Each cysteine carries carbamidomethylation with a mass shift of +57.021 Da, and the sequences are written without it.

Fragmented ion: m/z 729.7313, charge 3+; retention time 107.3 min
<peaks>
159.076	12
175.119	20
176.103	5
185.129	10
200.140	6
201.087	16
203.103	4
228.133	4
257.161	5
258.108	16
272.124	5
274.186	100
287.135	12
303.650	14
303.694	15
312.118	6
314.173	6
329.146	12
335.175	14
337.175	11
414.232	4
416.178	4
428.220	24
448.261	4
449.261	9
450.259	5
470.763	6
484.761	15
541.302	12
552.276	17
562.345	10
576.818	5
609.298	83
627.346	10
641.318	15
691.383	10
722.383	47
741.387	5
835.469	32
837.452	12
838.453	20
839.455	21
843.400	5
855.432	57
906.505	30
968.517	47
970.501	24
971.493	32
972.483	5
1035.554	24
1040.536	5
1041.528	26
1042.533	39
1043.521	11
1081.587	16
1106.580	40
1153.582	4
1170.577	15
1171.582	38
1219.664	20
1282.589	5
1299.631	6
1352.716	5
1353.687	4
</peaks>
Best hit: KAVDNVNNIIAEALIGYDVR (prob. 0.99)
Mods: none | Calculated monoisotopic mass: 2186.1695 Da | Error: +1.2 ppm | Intensity explained: 60% | Bonds covered: 15 of 19 | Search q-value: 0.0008 | From protein: Enolase (eno, Q8DTS9) | Position in protein: 66-85 | Stretches of unproven order: K1-A2, V3-D4, N5-V6, Y17-D18
Identified fragments: 274.186 = y2; 609.298 = y5; 855.432 = b8; 722.383 = y6; 968.517 = b9; 1106.580 = y10; 835.469 = y7; 906.505 = y8; 1035.554 = y9; 428.220 = b8^2; 175.119 = y1; 1219.664 = y11; 552.276 = y4; 201.087 = int. AE; 1081.587 = b10; 484.761 = b9^2; 329.146 = int. VDN; 541.302 = b10^2; 627.346 = b6; 185.129 = int. IA; 314.173 = b6^2; 200.140 = b2; 741.387 = b7; 272.124 = int. AEA; 576.818 = b11^2; 1352.716 = b13; 257.161 = y2-NH3; 228.133 = int. NI; 414.232 = b4

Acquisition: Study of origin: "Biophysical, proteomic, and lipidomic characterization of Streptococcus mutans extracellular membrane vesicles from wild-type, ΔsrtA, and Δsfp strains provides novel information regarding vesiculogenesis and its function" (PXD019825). Biological source: Streptococcus mutans serotype C. Digestion: trypsin. For these measurements the instrument was Q Exactive HF.